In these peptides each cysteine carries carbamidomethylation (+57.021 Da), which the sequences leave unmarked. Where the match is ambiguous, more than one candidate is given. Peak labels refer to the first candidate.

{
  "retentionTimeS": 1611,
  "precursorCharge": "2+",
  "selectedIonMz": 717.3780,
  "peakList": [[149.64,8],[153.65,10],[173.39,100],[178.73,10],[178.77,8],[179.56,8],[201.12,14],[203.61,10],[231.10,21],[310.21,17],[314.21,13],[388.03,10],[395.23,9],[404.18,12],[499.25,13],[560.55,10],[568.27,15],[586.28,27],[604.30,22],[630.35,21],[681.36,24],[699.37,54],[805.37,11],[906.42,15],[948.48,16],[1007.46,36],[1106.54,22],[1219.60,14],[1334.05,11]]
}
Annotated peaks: 310.21 (b3-H2O) | 314.21 (internal-TIV) | 805.37 (y8) | 906.42 (y9) | 1007.46 (y10) | 1106.54 (y11) | 1219.60 (y12)
Peptide: ITIVTTAESDAQGK
P(correct): 0.90
Modified residues: none | Molecular formula: C60H104N16O24 | Monoisotopic mass: 1432.7409 Da | Precursor error: +0.4 ppm | Matched intensity: 23% | Cleavages seen: 5 of 13 | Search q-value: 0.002 | Observed mass: 1432.741 Da

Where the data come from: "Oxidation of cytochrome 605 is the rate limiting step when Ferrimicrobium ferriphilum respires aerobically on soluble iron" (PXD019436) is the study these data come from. Sample organism: Ferrimicrobium acidiphilum DSM 19497. Experimental condition: run type: fraction series; strain: DSM 19497; material: cells; fraction: basic reverse phase fraction 06. The proteins underwent trypsin digestion. The peptide ions were fragmented by HCD; the mass spectrometer was Orbitrap Fusion.